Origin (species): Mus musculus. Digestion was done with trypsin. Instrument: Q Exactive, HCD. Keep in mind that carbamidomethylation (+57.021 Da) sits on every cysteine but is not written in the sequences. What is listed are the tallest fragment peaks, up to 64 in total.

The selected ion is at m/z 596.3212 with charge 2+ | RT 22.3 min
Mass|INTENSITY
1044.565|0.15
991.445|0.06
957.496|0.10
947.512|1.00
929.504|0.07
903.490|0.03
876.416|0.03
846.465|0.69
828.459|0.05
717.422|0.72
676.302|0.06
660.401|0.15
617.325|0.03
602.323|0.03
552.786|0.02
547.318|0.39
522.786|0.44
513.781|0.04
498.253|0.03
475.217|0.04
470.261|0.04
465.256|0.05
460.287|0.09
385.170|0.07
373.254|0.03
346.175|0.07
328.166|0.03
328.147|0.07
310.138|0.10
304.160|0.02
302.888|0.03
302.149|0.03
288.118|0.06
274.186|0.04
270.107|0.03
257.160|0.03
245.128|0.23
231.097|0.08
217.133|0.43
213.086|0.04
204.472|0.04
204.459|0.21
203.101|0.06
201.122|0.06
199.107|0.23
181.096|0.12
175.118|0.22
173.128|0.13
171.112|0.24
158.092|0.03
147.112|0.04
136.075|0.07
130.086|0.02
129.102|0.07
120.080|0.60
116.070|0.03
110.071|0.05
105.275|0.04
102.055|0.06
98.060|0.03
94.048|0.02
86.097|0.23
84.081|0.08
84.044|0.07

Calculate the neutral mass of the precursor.
1190.628 Da, i.e. (m/z − 1.00728) × 2.

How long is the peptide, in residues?
Length: 11 residues.

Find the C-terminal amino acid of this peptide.
R (arginine).

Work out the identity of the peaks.
175.118 is y1 +R; 274.186 is y2 +V; 373.254 is y3 +V; 460.287 is y4 +S; 547.318 is y5 +S; 660.401 is y6 +L; 717.422 is y7 +G; 846.465 is y8 +E; 947.512 is y9 +T; 1044.565 is y10 +P; 522.786 is y10(2+); 245.128 is b2 +FP; 346.175 is b3 +T; 475.217 is b4 +E; 158.092 is y1-NH3; 257.160 is y2-NH3; 828.459 is y8-H2O; 929.504 is y9-H2O; 465.256 is y9-H2O(2+); 513.781 is y10-H2O(2+); 328.166 is b3-H2O; 217.133 is a2; 171.112 is GL internal; 173.128 is LS-CO internal; 181.096 is PT-H2O internal; 199.107 is PT internal; 201.122 is LS internal; 203.101 is TE-CO internal; 213.086 is TE-H2O internal; 231.097 is TE internal; 270.107 is TEG-H2O internal; 288.118 is TEG internal; 310.138 is PTE-H2O internal; 328.147 is PTE internal; 385.170 is PTEG internal; 498.253 is PTEGL internal; 84.044 is immonium E-H2O; 86.097 is immonium L/I; 102.055 is immonium E; 120.080 is immonium F

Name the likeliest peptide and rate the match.
FPTEGLSSVVR [0.99]

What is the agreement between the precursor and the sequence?
The m/z calculates to 596.3220, so the error is -1.4 ppm.

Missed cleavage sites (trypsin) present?
None were missed.